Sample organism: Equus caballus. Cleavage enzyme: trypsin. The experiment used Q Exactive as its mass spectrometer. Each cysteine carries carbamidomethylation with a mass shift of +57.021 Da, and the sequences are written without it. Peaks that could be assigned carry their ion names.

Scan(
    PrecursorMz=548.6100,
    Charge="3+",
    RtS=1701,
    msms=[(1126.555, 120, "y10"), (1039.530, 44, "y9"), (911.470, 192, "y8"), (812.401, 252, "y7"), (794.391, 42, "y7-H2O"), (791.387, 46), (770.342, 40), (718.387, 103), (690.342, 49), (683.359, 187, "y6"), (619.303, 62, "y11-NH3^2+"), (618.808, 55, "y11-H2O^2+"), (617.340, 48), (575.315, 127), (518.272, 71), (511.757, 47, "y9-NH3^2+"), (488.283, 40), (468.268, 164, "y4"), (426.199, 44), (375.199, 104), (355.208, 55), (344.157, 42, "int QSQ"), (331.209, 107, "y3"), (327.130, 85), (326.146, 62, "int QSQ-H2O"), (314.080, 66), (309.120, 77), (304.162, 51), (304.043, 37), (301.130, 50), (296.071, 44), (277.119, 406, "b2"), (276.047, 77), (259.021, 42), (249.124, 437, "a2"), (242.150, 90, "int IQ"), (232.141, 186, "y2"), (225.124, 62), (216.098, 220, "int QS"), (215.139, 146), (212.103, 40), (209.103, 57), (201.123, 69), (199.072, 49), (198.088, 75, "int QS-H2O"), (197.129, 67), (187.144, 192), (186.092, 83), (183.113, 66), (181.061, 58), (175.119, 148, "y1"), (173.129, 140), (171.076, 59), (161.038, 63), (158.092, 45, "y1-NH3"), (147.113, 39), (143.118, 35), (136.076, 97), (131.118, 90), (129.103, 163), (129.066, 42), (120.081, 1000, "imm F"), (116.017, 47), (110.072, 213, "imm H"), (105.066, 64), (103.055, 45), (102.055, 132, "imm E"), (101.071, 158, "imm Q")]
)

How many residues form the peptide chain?
Peptide length = 14 residues.

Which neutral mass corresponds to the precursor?
Neutral mass = 3 × (m/z − 1.00728) = 1642.808 Da.

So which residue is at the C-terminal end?
Arginine, symbol R.

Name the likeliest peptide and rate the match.
FEIQSQVESQHVGR
Estimated confidence: 99%
Looks chimeric with: GKGQGTLSVVTVYHAK [z=3] - y1 at 147.113; y3 at 355.208; y4 at 518.272; y5 at 617.340; y6 at 718.387